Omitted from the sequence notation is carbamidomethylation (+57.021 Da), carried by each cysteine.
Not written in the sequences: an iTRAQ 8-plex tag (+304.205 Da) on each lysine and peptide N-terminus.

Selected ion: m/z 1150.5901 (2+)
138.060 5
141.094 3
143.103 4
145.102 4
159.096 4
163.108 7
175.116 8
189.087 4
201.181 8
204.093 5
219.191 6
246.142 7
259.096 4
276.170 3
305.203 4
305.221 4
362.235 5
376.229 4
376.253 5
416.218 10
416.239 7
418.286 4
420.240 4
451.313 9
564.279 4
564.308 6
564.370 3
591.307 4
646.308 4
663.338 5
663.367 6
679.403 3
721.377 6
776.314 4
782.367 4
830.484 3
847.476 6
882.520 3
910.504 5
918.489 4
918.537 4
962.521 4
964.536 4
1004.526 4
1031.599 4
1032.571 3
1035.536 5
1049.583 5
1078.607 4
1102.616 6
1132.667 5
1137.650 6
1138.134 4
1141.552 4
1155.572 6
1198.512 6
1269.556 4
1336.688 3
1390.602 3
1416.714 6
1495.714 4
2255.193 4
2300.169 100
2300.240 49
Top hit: GSDMSTWEAIAAIPYLDR
Probability correct: 90%
Mods: only the fixed ones; Monoisotopic mass: 2299.1461 Da; Share of listed intensity explained: 14%; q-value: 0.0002; Protein's organism: Arachis hypogaea; Neutral mass: 2299.166 Da
Assigned peaks:
mz,ion
175.116,y1
362.235,b1
564.279,b3
646.308,y5-NH3
663.338,y5
782.367,b5
847.476,y7
918.489,y8
1031.599,y9
1102.616,y10
1141.552,precursor-H2O^2+
1198.512,b8
1269.556,b9

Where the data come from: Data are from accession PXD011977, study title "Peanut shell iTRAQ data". Source species: Arachis hypogaea. The sample: run type: fraction series; material: shell; extract: high-pH reversed-phase peptide fraction; itraq channels: mixed treatment conditions. The protease here was trypsin. The mass spectrometer was TripleTOF 5600.